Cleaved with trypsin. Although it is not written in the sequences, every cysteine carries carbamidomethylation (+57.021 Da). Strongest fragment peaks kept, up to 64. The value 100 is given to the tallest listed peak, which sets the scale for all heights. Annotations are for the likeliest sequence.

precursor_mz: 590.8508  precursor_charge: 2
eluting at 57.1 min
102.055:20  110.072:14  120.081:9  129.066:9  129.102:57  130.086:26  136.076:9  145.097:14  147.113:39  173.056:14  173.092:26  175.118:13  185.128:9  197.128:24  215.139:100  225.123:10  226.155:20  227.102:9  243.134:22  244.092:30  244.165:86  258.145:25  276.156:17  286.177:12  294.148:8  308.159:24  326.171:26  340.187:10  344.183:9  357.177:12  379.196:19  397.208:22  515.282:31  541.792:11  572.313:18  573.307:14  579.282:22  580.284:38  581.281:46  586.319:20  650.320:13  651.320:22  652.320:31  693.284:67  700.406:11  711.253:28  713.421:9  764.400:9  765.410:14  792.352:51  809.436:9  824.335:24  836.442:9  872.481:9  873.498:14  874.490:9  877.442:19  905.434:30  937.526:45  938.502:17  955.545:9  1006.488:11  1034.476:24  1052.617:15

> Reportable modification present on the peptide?
The answer is no.

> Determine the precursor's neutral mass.
Taking the proton mass 1.00728 off the m/z and then multiplying by 2 gives 1179.687 Da.

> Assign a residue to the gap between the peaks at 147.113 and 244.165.
The gap amounts to 97.052; the matching residue is proline (P) at residue mass 97.053.

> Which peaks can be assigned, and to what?
147.113 is y1 +K | 244.165 is y2 +P | 713.421 is y6 | 955.545 is y8 +EI | 226.155 is b2 +KP | 937.526 is b8 | 129.102 is y1-H2O | 130.086 is y1-NH3 | 102.055 is Imm-E

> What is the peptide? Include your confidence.
1. KPEIILQDPK, very strong

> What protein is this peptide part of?
Calcium-activated chloride channel regulator 3A-1 (Clca3a1, Q9QX15), residues 527 to 536 (shared; other genes: 2).

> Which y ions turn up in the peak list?
y1, y2, y6 and y8.

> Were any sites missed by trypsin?
It has none.

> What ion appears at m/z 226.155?
The annotation at m/z 226.155 is b2, which stands for the first 2 residues (KP), charge 1+.